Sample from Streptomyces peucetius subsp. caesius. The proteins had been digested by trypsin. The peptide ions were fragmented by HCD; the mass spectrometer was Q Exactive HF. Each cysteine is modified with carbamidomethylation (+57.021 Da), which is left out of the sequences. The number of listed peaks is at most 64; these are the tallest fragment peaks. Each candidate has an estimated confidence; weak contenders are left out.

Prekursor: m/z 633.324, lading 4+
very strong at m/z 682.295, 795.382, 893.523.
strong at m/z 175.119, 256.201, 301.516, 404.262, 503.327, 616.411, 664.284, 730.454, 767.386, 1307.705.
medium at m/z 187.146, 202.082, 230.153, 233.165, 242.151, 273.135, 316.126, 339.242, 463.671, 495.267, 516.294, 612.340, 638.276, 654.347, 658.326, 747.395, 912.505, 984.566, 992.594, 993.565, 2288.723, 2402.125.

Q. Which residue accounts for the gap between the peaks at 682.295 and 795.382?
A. Observed 113.087, residue mass 113.084, matched to leucine or isoleucine (L/I).

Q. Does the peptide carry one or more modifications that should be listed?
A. No, nothing to report.

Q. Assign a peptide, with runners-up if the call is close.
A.
- CRYTTIQNWSNNVYNLVTKR | 0.99

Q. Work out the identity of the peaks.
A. 175.119 [y1] | 404.262 [y3] | 503.327 [y4] | 616.411 [y5] | 730.454 [y6] | 893.523 [y7] | 992.594 [y8] | 1307.705 [y11] | 654.347 [y11^2+] | 747.395 [y12^2+] | 682.295 [b5] | 795.382 [b6] | 664.284 [b5-18] | 767.386 [a6] | 202.082 [int SN] | 242.151 [int IQ] | 316.126 [int SNN]

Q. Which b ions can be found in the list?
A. b5 and b6.

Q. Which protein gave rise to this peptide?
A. Fe-S cluster assembly protein SufB (sufB, A0ABY6I3C7), residues 264 to 283.

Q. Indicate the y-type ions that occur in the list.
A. y1, y3, y4, y5, y6, y7, y8, y11 and y12.